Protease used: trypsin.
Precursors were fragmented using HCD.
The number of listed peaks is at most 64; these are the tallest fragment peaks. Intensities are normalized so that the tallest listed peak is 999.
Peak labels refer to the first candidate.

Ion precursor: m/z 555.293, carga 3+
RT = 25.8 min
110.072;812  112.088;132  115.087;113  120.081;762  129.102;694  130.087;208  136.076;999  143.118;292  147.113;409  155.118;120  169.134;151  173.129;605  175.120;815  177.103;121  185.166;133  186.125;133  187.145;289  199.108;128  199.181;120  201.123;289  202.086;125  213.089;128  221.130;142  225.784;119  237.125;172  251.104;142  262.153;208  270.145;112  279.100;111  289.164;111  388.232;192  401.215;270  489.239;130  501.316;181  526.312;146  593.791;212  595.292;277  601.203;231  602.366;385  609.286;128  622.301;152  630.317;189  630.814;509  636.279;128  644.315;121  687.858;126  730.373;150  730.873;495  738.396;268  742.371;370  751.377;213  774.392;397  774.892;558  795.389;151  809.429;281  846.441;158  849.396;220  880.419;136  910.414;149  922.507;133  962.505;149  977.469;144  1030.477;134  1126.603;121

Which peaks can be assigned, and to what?
175.120	y(1)
401.215	y(3)
595.292	y(5)
742.371	y(6)
526.312	b(4)
738.396	b(6)
809.429	b(7)
922.507	b(8)
1126.603	b(10)
110.072	immonium H
112.088	immonium R-NH3
120.081	immonium F

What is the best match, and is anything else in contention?
- RLQQPDALFGHPER	99%

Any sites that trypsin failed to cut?
Cleavage was missed after R1, for a total of 1.

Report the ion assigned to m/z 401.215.
It is y(3) at m/z 401.215: the last 3 residues (PER), charge 1+.

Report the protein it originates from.
RRM domain-containing protein (A0A3B6LZ61), residues 557 to 570; number of other genes with the same peptide: 2.

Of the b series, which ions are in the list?
b4, b6, b7, b8 and b10.